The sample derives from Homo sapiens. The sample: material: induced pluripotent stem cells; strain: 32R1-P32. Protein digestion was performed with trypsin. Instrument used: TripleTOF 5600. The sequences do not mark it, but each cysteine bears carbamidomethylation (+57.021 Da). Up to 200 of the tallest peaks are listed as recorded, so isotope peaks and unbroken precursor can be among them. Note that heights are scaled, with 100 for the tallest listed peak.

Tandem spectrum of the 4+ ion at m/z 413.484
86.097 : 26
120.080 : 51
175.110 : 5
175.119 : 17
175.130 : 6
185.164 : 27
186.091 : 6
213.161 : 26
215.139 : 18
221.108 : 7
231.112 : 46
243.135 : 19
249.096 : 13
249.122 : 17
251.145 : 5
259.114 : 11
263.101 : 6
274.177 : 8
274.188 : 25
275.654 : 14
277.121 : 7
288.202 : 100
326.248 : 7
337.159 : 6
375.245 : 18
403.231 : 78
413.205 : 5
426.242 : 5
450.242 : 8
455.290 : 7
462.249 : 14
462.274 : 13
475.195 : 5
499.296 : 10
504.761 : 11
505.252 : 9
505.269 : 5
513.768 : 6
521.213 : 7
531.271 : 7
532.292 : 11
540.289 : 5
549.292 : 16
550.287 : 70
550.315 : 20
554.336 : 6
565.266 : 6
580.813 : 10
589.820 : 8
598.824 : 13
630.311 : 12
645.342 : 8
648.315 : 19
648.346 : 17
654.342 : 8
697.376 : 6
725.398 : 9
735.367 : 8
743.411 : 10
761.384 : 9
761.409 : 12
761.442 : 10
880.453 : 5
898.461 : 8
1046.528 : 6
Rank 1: LVLEVAQHLGESTVR (confidence 0.99)
Formula: C72H123N21O23
Monoisotopic mass: 1649.9101 Da
Bond coverage: 11 of 14
Protein match: ATP synthase F(1) complex subunit beta, mitochondrial (ATP5F1B, P06576)
Location: 95-109
Taxon: Homo sapiens
Measured neutral mass: 1649.907 Da
Residues the ladder does not order: L1-V2, G10-E11, S12-T13
Identified fragments:
86.097 imm(L/I)
175.119 y_1
185.164 a_2
213.161 b_2
274.188 y_2
326.248 b_3
455.290 b_4
462.274 y_4
504.761 y_9-H2O^2
505.252 y_9-NH3^2
513.768 y_9^2
540.289 y_10-H2O^2
549.292 y_10^2
589.820 y_11-H2O^2
598.824 y_11^2
630.311 y_6-H2O
648.346 y_6
654.342 y_12-H2O^2
743.411 y_7-H2O
761.409 y_7
880.453 y_8-H2O
898.461 y_8